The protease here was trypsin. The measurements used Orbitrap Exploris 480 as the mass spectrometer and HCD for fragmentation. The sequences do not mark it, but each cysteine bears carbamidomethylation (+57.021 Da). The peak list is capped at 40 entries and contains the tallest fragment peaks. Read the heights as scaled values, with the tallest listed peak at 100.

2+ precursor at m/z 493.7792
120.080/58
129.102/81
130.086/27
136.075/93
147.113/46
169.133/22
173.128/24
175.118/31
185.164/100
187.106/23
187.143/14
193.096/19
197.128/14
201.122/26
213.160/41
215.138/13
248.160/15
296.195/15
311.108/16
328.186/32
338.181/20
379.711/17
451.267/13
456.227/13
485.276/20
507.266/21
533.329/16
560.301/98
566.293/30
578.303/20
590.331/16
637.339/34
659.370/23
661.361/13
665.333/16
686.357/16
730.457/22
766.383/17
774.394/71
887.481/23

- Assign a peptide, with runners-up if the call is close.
  VLDVPTSQK 99%

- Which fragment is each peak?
  185.16 (a2), 560.30 (y5), 129.10 (y1-H2O), 774.39 (y7), 147.11 (y1), 213.16 (b2), 328.19 (b3), 130.09 (y1-NH3), 887.48 (y8), 659.37 (y6)

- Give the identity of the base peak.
  The m/z 185.164 peak is a2, meaning the first 2 residues (VL), charge 1+, minus CO.

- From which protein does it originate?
  SAX-2 (sax-2, Q5UBX5), residues 1999 to 2007.